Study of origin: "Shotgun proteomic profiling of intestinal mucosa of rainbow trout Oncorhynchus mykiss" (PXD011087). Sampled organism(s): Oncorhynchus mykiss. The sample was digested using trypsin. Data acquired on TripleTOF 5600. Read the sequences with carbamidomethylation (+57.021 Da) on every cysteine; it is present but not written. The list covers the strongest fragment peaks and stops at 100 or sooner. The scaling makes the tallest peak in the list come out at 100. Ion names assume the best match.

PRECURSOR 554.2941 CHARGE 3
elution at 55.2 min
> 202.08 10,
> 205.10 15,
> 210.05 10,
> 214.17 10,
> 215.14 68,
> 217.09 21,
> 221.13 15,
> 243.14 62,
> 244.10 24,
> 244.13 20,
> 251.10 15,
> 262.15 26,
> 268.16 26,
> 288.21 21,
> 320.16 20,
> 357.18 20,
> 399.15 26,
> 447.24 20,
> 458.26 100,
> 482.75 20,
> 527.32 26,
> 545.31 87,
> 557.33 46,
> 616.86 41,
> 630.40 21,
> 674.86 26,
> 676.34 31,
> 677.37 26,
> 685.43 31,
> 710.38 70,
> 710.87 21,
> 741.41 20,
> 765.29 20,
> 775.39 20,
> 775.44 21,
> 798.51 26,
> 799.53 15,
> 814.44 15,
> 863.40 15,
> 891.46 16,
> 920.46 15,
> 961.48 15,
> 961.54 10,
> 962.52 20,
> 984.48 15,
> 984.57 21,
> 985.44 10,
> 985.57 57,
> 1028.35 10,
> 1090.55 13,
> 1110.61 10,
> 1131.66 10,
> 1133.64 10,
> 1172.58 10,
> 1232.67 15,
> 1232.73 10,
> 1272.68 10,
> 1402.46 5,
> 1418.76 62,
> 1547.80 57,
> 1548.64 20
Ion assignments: 458.26 (y4) | 557.33 (y5 +V) | 685.43 (y6 +K) | 798.51 (y7 +L) | 984.57 (y9 +GE) | 1131.66 (y10 +F) | 1232.67 (y11 +T) | 616.86 (y11^2+) | 1418.76 (y13 +AD) | 1547.80 (y14 +E) | 243.14 (b2 +IE) | 863.40 (b8) | 244.13 (y2-H2O) | 215.14 (a2)
Call: IEADTFGELKVPVDK
Reliability: 90%
Alternatives: none in contention
PTMs: none | Theoretical neutral mass: 1659.8720 Da | Error: -6.9 ppm | Explained intensity: 37% | Cleavages seen: 9 of 14 | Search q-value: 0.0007 | Residues whose order the peaks leave open: A3-D4, G7-E8, P12-K15